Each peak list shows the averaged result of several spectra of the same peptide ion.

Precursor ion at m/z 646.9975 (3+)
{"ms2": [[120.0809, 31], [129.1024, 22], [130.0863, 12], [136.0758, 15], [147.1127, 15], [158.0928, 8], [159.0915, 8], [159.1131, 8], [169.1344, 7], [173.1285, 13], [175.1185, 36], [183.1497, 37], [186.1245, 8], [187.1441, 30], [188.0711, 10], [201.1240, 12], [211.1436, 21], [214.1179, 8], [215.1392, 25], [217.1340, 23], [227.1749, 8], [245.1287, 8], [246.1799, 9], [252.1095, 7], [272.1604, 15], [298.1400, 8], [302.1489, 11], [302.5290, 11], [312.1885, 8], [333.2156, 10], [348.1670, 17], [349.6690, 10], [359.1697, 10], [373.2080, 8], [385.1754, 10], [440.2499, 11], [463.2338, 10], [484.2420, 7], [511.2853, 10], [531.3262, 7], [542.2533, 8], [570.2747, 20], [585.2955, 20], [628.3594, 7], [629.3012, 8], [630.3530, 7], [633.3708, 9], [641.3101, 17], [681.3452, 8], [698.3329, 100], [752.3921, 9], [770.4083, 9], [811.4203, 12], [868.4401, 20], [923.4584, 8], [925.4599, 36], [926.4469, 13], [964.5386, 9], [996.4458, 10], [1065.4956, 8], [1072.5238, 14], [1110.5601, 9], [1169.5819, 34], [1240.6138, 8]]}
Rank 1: PLTGAASTAPFGGIGASGNHR
Confidence: 99%
Not ruled out: none in contention
Calculated monoisotopic mass: 1937.9708 Da
Explained intensity: 65%
Bond coverage: 14 of 20
Organism: Escherichia coli
Ions assigned: y7 (698.33); a2 (183.15); y10 (925.46); y1 (175.12); y12 (1169.58); Imm-F (120.08); LT-CO internal (187.14); LT internal (215.14); PF-CO internal (217.13); b2 (211.14); y12²⁺ (585.30); y9 (868.44); y5 (570.27); y6 (641.31); LTG internal (272.16); y11 (1072.52); y8 (811.42); b5 (440.25); PFG internal (302.15); PFGG internal (359.17); b6 (511.29); y10²⁺ (463.23); y7²⁺ (349.67); b9-H2O (752.39); b13-H2O (1110.56); b9 (770.41); y13 (1240.61); b3 (312.19); PF internal (245.13); y1-NH3 (158.09); NH internal (252.11)

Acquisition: Origin (species): Escherichia coli. Fragmented using HCD.